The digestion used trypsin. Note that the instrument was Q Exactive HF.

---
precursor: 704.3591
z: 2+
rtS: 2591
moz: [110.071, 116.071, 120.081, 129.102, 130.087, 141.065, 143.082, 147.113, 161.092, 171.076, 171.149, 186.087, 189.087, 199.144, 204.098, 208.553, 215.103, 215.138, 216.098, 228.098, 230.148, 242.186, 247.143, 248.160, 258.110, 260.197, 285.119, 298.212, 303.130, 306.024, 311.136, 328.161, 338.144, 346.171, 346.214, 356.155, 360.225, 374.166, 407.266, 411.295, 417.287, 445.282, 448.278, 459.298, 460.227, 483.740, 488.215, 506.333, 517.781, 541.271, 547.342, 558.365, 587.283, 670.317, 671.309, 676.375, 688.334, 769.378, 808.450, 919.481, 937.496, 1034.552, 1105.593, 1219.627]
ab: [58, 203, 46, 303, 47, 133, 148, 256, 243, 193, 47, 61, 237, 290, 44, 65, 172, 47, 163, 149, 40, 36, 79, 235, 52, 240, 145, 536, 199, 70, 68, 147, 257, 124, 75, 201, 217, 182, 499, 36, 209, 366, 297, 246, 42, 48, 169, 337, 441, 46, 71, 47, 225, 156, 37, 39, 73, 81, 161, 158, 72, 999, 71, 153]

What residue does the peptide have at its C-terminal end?
Lysine, symbol K.

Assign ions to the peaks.
y1 (147.113); y2 (248.160); y4 (448.278); y5 (547.342); y7 (808.450); y8 (937.496); y9 (1034.552); y9(2+) (517.781); y10 (1105.593); y12 (1219.627); b2 (189.087); b4 (303.130); b5 (374.166); y1-18 (129.102); y1-17 (130.087); y2-18 (230.148); y8-18 (919.481); b2-18 (171.076); b3-18 (228.098); b4-18 (285.119); b5-18 (356.155); a2 (161.092); a5 (346.171); internal GGA (186.087); internal TGG (216.098); internal PT[Formyl]FN (488.215); internal PT[Formyl]FNV (587.283); internal PT[Formyl]FNVT (688.334); imm. F (120.081)

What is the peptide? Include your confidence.
1. STGGAPT[Formyl]FNVTVTK [0.90]